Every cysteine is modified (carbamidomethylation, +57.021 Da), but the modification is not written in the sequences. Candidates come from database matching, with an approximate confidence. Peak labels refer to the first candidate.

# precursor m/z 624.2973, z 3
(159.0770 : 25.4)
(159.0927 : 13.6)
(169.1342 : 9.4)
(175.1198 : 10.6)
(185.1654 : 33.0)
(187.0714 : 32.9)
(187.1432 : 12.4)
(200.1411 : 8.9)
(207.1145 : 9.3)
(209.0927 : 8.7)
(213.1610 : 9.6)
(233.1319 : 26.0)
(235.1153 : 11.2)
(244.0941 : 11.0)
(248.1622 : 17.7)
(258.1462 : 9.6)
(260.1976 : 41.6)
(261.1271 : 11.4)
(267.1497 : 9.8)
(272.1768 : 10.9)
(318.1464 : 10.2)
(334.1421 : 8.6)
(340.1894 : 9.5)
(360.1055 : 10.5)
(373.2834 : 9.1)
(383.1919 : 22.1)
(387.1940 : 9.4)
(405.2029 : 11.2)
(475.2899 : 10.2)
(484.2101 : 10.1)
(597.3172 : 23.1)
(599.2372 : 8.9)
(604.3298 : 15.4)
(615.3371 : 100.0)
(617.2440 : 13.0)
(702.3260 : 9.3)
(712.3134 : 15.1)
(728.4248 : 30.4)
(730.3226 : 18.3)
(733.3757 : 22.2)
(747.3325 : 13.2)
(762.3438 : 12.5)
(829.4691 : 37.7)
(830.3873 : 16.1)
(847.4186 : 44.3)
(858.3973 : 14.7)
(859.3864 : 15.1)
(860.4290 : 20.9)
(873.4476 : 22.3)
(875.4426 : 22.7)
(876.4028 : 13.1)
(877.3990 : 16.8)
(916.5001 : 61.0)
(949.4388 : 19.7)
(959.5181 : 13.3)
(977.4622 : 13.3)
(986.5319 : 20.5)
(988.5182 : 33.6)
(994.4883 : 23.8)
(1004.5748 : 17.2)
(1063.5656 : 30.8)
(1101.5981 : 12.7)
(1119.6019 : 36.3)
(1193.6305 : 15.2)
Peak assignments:
m/z 248.1622: y2
m/z 475.2899: y4
m/z 604.3298: y5
m/z 733.3757: y6
m/z 847.4186: y7
m/z 994.4883: y8
m/z 258.1462: b2
m/z 617.2440: b5
m/z 730.3226: b6
m/z 877.3990: b7
m/z 830.3873: y7-NH3
m/z 977.4622: y8-NH3
m/z 484.2101: b4-H2O
m/z 599.2372: b5-H2O
m/z 712.3134: b6-H2O
m/z 859.3864: b7-H2O
m/z 360.1055: int. DED
Candidate peptides:
1. EKDEDLFFNEENITK: 0.99
Theoretical neutral mass: 1869.8632 Da
Precursor mass error: +3.6 ppm
Backbone bonds with an ion: 9 of 14

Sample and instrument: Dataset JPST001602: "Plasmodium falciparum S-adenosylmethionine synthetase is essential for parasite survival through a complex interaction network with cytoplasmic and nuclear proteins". The sample: organism: Plasmodium falciparum; strain: NF54; extract: streptavidin pull-down of biotinylated proteins; method: nanoLC-MS/MS Orbitrap Exploris 480 DDA positive mode. The peptides come from proteins digested with trypsin. Note that fragmentation was by HCD.